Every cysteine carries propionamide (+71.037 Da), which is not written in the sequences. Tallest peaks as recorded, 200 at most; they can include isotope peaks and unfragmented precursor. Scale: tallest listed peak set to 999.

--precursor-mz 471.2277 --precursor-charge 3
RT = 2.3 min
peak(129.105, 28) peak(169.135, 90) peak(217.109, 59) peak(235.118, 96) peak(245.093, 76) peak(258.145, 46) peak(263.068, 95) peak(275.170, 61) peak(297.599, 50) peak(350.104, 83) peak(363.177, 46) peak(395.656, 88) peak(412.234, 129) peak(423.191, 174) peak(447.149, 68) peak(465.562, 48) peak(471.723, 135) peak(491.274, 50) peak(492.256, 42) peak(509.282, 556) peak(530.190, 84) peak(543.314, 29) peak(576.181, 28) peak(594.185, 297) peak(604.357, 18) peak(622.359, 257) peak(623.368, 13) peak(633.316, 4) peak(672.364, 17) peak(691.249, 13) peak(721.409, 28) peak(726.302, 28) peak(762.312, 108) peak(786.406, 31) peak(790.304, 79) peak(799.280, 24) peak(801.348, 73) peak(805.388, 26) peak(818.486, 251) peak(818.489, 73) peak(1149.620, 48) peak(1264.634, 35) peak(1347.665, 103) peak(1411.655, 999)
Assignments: 509.282 = y4 | 594.185 = b5 | 622.359 = y5 | 412.234 = y3 | 762.312 = a7 | 235.118 = internal PH | 263.068 = b2 | 530.190 = b5-CH4SO | 350.104 = b3 | 790.304 = b7 | 245.093 = internal PM[Oxidation] | 818.489 = y7 | 447.149 = b4 | 275.170 = y2 | 491.274 = y4-H2O | 1149.620 = y10 | 465.562 = prec-NH3³⁺ | 258.145 = y2-NH3 | 363.177 = internal PHQ | 492.256 = y4-NH3 | 1264.634 = y11 | 576.181 = b5-H2O | 691.249 = b6 | 623.368 = y5+i
First choice: M[Oxidation]DSPM[Oxidation]PVIPHQK [99%]
PTMs: oxidation on M1 and oxidation on M5
Monoisotopic mass: 1410.6636 Da
Bond coverage: 10 of 11
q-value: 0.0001
Protein's organism: Dicentrarchus labrax
Order taken from the database: Q11-K12

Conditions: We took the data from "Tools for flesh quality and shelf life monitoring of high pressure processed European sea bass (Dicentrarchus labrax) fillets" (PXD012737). The sample analysed here came from Dicentrarchus labrax. The peptides come from proteins digested with trypsin. Data were collected on TripleTOF 5600.